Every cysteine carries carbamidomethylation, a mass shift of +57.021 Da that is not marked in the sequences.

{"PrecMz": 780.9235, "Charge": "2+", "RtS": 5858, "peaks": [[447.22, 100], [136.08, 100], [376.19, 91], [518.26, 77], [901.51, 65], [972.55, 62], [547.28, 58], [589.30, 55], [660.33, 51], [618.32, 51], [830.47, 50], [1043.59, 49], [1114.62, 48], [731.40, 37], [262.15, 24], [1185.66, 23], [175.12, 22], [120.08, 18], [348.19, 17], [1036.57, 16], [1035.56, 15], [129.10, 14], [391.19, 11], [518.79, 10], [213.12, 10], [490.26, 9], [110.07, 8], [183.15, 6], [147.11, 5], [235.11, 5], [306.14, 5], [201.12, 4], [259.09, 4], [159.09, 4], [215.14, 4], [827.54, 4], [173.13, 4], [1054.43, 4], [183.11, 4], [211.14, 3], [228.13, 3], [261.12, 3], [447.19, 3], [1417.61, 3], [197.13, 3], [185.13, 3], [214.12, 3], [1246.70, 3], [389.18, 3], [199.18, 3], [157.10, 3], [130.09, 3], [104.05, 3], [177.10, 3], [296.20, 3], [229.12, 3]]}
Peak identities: 175.12 y1, 262.15 y2, 391.19 y3, 490.26 y4, 547.28 y5, 618.32 y6, 731.40 y7, 830.47 y8, 901.51 y9, 972.55 y10, 1043.59 y11, 1114.62 y12, 1185.66 y13, 213.12 b2, 376.19 b3, 447.22 b4, 518.26 b5, 589.30 b6, 660.33 b7, 185.13 a2, 348.19 a3, 129.10 internal-GV-CO, 157.10 internal-GV, 201.12 internal-VE-CO, 214.12 internal-AAA, 228.13 internal-AGV, 229.12 internal-VE, 235.11 internal-YA, 306.14 internal-YAA, 136.08 Y immonium
Peptide call: [Acetyl]-GLYAAAAAVLAGVESR (prob. 99%)
Mods: acetylation on the N-terminus; Theoretical neutral mass: 1559.8308 Da; Mass error: +1.1 ppm; Bond coverage: 14 of 15; Source protein: 28S rRNA (cytosine-C(5))-methyltransferase (Nsun5, Q8K4F6); Precursor neutral mass: 1559.832 Da

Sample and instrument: Derived from Mus musculus. Experimental condition: strain: mHippoE-2; material: hippocampal cell line lysate; extract: RNA pulldown, streptavidin-agarose, biotin elution. Proteolysis: trypsin. The spectra were recorded on Q Exactive HF.